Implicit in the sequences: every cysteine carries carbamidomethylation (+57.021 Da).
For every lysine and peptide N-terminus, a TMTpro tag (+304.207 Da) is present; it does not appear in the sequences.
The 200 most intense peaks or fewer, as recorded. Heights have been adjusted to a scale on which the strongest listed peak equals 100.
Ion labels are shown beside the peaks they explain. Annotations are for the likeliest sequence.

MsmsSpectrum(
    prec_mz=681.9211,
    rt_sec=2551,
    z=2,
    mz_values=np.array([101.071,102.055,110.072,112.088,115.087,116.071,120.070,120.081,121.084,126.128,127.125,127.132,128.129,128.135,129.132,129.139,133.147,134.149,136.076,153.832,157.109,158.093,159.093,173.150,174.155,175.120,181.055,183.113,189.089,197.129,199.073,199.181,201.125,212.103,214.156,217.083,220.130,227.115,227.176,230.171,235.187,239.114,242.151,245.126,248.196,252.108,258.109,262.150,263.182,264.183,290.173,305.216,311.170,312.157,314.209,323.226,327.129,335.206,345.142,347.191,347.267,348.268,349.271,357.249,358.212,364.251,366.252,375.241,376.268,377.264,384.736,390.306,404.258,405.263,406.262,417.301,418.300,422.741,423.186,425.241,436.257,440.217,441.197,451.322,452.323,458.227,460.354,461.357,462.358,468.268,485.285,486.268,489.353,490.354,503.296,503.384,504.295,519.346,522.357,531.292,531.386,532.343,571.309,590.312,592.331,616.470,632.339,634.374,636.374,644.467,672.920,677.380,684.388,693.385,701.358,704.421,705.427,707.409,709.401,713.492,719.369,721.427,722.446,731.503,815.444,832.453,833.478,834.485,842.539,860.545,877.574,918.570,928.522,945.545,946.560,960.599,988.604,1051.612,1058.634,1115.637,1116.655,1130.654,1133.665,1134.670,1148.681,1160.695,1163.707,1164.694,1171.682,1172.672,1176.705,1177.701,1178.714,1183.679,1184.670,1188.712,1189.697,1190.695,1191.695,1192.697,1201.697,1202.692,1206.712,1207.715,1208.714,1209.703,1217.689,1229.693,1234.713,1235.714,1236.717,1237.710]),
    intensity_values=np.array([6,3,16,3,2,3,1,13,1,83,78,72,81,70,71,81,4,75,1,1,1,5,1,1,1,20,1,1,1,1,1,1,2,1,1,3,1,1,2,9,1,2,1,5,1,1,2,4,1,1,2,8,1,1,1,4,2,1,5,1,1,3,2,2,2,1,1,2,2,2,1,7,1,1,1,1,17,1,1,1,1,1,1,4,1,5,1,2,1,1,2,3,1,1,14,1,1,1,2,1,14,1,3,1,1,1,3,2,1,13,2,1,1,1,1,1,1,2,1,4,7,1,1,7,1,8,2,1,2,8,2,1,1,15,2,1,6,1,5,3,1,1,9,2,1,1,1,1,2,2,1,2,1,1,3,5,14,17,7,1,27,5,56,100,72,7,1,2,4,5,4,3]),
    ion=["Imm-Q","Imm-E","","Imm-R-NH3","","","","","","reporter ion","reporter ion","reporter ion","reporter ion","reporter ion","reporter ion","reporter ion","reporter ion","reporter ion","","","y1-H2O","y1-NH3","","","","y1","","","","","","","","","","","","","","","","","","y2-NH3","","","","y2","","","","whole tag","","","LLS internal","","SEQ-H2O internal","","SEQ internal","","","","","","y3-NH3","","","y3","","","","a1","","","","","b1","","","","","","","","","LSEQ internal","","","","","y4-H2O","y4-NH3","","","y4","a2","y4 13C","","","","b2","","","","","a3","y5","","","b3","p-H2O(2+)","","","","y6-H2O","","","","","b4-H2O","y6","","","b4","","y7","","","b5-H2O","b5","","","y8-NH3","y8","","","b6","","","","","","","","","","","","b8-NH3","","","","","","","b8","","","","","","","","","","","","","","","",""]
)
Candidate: LLLSEQLSR, 99%
Modified residues: only the fixed ones | Calculated monoisotopic mass: 1361.8203 Da | Precursor mass error: +5.4 ppm | Backbone bonds with an ion: 8 of 8 | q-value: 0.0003 | Source protein: Huntingtin (Htt, P42859) | Position in protein: 2862-2870 | Residues whose order the peaks leave open: none

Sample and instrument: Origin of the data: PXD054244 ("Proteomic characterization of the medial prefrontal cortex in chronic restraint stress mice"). Sample organism: Mus musculus. Conditions of this sample: material: medial prefrontal cortex. Protease: trypsin. Measurements were performed with Orbitrap Fusion Lumos as the instrument.